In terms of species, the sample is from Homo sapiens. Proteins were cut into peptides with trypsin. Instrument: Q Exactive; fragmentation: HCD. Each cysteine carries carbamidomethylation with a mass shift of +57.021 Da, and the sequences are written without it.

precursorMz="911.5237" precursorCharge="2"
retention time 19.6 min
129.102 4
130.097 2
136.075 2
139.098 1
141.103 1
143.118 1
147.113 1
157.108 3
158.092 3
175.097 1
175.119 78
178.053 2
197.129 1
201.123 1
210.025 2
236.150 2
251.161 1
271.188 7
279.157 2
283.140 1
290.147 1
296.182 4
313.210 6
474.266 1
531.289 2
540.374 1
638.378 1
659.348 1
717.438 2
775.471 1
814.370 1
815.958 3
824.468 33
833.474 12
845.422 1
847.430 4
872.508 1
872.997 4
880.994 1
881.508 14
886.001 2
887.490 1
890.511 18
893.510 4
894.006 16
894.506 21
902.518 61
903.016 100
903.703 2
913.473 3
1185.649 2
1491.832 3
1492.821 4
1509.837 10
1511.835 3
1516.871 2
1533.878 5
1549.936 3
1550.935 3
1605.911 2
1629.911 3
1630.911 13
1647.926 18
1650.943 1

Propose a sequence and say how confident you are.
RRPLNSVVLQQGLADR
ID confidence: 0.99
Alternative assignments: nothing close

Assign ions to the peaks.
157.108 (y1-18), 158.092 (y1-17), 175.119 (y1), 290.147 (y2), 296.182 (b2-17), 313.210 (b2), 474.266 (y4), 531.289 (y5), 659.348 (y6), 815.958 (b15-17^2+), 824.468 (b15^2+), 833.474 (y15^2+), 902.518 (precursor-18^2+), 903.016 (precursor-17^2+), 1185.649 (y11), 1491.832 (y14-18), 1492.821 (y14-17), 1509.837 (y14), 1629.911 (b15-18), 1630.911 (b15-17), 1647.926 (b15)

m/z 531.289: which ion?
The peak at m/z 531.289 is y5: the last 5 residues (GLADR), charge 1+.